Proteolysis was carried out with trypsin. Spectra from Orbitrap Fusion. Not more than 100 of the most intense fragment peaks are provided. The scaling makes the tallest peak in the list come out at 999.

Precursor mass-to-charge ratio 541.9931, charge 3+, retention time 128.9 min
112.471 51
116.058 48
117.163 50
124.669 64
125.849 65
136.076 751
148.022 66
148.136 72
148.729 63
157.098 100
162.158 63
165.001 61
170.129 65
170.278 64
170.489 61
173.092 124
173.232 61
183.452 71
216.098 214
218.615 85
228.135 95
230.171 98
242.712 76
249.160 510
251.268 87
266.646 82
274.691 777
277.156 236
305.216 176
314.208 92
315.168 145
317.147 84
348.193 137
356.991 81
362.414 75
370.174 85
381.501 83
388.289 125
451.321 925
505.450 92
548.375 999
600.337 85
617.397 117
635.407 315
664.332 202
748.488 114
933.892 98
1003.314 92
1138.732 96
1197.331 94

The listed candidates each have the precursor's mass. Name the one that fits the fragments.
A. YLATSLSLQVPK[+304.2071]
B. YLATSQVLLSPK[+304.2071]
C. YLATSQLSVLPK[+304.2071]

Candidate B.

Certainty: 99%
Fragment assignments: [(548.375, "y2+"), (451.321, "y1+"), (274.691, "y2++"), (136.076, "immonium Y"), (249.160, "a2+"), (635.407, "y3+"), (277.156, "b2+"), (216.098, "internal SQ"), (664.332, "b6+"), (305.216, "whole tag"), (315.168, "internal SQV"), (348.193, "b3+"), (173.092, "internal AT"), (617.397, "y3-H2O+"), (748.488, "y4+"), (228.135, "internal QV"), (314.208, "internal LLS"), (317.147, "internal TSQ")]